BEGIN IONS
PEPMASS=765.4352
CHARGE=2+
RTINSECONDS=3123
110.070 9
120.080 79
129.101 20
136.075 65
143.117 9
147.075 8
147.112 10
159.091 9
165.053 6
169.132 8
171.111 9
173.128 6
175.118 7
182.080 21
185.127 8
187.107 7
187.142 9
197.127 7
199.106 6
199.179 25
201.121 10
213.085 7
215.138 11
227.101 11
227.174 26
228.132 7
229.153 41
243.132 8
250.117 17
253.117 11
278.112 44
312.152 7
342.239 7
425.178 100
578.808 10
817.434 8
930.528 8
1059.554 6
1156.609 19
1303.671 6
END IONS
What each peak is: 120.080 is F immonium | 129.101 is y1-H2O | 147.112 is y1 | 199.179 is a2 | 227.174 is b2 | 578.808 is y10²⁺ | 817.434 is y7 | 930.528 is y8 | 1059.554 is y9 | 1156.609 is y10 | 1303.671 is y11
Sequences that fit: {"IIFPEINIDNITK": 0.99}
Calculated monoisotopic mass: 1528.8501 Da | Precursor error: +3.8 ppm | Explained intensity: 31% | Bond coverage: 6 of 12 | Termini: one end was not made by the enzyme

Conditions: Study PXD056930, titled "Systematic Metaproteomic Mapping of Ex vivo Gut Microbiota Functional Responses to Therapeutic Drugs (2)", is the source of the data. Experimental condition: organism: human gut metagenome; material: feces (ex vivo cultured gut microbiota). Protease for the digest: trypsin. Instrument: Orbitrap Exploris 480; fragmentation: HCD.